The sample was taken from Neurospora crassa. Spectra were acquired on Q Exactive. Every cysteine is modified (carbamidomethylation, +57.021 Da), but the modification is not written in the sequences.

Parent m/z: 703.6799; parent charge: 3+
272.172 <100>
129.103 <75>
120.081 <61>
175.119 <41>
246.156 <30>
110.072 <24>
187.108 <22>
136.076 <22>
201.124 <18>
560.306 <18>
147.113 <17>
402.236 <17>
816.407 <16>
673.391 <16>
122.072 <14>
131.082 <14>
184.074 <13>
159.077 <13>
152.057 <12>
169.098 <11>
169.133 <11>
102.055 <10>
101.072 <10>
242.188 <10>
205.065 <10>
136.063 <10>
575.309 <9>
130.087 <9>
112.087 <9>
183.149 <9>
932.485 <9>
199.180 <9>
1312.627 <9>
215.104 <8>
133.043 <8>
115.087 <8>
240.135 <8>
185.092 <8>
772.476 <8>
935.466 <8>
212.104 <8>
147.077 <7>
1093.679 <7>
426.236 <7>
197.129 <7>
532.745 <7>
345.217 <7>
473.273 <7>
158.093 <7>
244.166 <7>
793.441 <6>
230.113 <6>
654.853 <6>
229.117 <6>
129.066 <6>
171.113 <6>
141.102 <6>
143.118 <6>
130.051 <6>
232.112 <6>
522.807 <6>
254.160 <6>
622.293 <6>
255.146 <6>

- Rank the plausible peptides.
    EGKKT[+79.9663]PVEDICVISAGPTK, probability 0.99

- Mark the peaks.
  129.103,y1-H2O
560.306,y6
147.113,y1
402.236,y4
673.391,y7
159.077,a2
102.055,a1
130.087,y1-NH3
932.485,y9
133.043,imm(C(cam))
772.476,y8
426.236,b4-NH3
532.745,b9²⁺
345.217,y3
473.273,y5
158.093,b3²⁺

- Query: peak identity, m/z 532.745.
  At m/z 532.745 the ion is b9²⁺, which denotes the first 9 residues (EGKKTPVED), charge 2+.

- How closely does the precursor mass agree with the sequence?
  m/z (calc) = 703.6814; error = -2.2 ppm.

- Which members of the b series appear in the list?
  b3 and b9.